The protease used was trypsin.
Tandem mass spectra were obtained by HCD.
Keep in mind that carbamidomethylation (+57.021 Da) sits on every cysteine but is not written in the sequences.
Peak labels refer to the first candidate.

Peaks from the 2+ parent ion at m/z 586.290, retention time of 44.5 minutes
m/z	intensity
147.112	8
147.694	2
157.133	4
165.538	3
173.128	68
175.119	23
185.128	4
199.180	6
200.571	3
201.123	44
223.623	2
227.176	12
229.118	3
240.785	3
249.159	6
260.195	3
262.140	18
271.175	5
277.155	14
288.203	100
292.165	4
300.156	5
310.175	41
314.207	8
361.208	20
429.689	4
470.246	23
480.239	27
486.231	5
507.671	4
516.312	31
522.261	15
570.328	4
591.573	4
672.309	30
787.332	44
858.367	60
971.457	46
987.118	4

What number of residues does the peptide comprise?
It has 11 residues.

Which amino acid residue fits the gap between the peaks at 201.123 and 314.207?
Delta = 113.084; match: leucine or isoleucine (L/I) (residue mass 113.084).

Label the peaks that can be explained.
157.133: LA-28 internal, 173.128: a2, 175.119: y1, 185.128: LA internal, 199.180: IL-28 internal, 201.123: b2, 227.176: IL internal, 300.156: LAD internal, 314.207: b3, 429.689: y8^2+, 470.246: y4, 486.231: y9^2+, 672.309: y6, 787.332: y7, 858.367: y8, 971.457: y9

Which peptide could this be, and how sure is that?
SILADSDSAHR
Conf.: firm, 99%